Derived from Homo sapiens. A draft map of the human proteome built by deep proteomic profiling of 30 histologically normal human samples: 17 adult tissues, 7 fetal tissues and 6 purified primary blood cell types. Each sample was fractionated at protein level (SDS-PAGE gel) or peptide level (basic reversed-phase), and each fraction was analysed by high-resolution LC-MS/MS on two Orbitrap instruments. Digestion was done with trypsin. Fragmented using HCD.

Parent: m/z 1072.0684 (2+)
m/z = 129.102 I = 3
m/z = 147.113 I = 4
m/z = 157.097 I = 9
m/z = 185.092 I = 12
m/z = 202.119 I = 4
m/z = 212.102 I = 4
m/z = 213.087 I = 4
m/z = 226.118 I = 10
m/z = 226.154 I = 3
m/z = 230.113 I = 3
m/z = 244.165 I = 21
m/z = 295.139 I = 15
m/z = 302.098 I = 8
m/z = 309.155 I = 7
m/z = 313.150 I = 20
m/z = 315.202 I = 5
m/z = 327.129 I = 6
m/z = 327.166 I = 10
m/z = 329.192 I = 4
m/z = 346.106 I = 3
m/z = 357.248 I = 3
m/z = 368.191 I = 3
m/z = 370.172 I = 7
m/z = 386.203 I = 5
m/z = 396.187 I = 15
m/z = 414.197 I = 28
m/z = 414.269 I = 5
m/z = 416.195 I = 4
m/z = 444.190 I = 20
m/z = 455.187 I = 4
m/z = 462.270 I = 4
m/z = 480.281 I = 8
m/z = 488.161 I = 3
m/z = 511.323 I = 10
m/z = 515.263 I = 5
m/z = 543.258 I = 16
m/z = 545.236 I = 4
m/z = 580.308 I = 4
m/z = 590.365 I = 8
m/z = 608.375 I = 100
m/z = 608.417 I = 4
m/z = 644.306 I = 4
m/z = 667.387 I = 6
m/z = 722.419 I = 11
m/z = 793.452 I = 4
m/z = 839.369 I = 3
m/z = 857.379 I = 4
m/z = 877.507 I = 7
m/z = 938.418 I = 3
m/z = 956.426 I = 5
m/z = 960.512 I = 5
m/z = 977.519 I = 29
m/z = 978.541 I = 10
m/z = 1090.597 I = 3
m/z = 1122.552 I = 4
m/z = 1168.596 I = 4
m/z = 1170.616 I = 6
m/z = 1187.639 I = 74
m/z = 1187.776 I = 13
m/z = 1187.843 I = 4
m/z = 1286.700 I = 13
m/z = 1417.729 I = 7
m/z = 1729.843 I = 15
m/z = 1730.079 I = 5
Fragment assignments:
147.113 → y1+ +K
357.248 → y3+ +PL
414.269 → y4+ +G
511.323 → y5+ +P
608.375 → y6+ +P
722.419 → y7+ +N
793.452 → y8+ +A
185.092 → b2+ +SP
313.150 → b3+ +Q
414.197 → b4+ +T
857.379 → b8+
1729.843 → b17+
129.102 → y1-H2O+
960.512 → y10-NH3+
295.139 → b3-H2O+
396.187 → b4-H2O+
839.369 → b8-H2O+
157.097 → a2+
386.203 → a4+
202.119 → internal-QT-CO
212.102 → internal-NP
226.118 → internal-PQ
230.113 → internal-QT
309.155 → internal-NPP
327.166 → internal-PQT
370.172 → internal-PSAN
444.190 → internal-PSQM
462.270 → internal-PPGPL
543.258 → internal-PSQMV
580.308 → internal-PLPSAN
Putative peptide: SPQTPSQMVPLPSANPPGPLK
Certainty: 0.95
Other candidates: none in contention
Theoretical neutral mass: 2142.1143 Da; Error: +3.7 ppm; Backbone bonds with an ion: 11 of 20; Measured neutral mass: 2142.122 Da